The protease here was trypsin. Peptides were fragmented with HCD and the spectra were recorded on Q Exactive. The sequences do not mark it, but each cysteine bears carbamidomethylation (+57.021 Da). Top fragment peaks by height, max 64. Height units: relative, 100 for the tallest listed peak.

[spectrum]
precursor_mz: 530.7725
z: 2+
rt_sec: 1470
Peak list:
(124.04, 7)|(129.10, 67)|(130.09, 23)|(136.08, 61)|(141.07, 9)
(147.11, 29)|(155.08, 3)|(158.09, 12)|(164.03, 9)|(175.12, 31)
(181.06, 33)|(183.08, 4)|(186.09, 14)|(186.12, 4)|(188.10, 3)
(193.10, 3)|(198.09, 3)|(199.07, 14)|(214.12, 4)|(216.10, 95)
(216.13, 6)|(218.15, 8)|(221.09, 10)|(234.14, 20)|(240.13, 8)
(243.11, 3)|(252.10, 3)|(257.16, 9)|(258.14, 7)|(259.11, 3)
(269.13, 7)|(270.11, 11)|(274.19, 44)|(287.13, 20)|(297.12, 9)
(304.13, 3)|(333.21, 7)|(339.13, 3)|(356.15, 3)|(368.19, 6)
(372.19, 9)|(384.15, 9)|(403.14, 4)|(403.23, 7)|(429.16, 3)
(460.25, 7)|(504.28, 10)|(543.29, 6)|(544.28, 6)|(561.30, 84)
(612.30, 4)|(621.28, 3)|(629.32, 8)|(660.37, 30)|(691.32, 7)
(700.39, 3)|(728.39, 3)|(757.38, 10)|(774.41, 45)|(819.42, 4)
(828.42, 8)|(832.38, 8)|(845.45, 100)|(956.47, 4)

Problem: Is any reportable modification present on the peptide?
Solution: None.

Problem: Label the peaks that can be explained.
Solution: 175.12 -> y(1), 274.19 -> y(2), 403.23 -> y(3), 504.28 -> y(4), 561.30 -> y(5), 660.37 -> y(6), 774.41 -> y(7), 845.45 -> y(8), 216.10 -> b(2), 287.13 -> b(3), 158.09 -> y(1)-NH3, 257.16 -> y(2)-NH3, 543.29 -> y(5)-H2O, 544.28 -> y(5)-NH3, 757.38 -> y(7)-NH3, 828.42 -> y(8)-NH3, 198.09 -> b(2)-H2O, 199.07 -> b(2)-NH3, 269.13 -> b(3)-H2O, 270.11 -> b(3)-NH3, 384.15 -> b(4)-NH3, 188.10 -> a(2), 186.09 -> int AN, 186.12 -> int NV-CO, 214.12 -> int NV, 240.13 -> int VGT-H2O, 258.14 -> int VGT, 372.19 -> int NVGT

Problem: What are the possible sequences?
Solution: SQANVGTEVR
Certainty: 99%